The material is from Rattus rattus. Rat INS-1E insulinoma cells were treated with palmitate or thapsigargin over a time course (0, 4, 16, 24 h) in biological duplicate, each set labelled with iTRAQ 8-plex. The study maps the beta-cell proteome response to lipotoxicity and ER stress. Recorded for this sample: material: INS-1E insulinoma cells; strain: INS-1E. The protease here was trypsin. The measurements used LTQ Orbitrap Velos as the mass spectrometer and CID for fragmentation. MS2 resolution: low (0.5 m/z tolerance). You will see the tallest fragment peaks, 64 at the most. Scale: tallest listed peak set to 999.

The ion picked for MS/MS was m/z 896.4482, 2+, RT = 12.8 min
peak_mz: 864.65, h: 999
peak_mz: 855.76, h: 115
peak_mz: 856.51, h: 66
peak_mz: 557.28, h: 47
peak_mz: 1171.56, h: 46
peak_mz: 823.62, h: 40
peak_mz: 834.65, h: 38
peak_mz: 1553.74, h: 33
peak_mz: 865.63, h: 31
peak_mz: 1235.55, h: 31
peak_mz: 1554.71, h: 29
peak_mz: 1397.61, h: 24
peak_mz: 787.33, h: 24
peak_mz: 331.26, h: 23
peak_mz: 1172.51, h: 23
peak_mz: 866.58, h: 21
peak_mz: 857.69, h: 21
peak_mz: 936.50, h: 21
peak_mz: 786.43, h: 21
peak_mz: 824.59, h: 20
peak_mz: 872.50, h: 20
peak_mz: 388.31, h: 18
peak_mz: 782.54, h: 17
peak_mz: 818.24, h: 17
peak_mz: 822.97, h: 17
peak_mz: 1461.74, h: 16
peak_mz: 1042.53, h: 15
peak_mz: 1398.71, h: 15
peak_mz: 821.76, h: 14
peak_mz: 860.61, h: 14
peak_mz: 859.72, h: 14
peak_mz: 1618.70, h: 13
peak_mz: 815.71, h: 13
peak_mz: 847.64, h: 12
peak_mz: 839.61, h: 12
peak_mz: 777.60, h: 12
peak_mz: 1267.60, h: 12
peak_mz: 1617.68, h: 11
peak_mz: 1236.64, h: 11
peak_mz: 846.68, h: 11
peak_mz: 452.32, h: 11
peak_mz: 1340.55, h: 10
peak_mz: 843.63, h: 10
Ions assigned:
331.26,y2
452.32,b1
557.28,y4
936.50,b7
1235.55,b10
1236.64,b10 iso1
1461.74,b12
Interpretation: [iTRAQ8plex]-M[Oxidation]GPSGGEGIEPERR
Probability: 90%
Also possible: none
Formula: C66[13C]7H122N23[15N]O26S | Explained intensity: 8% | Cleavages seen: 4 of 13 | From protein: LIM and SH3 domain protein 1 (Lasp1, Q99MZ8) | Residues: 131-144 | Precursor neutral mass: 1790.882 Da | Order taken from the database: G2-E7, G8-E10, P11-E12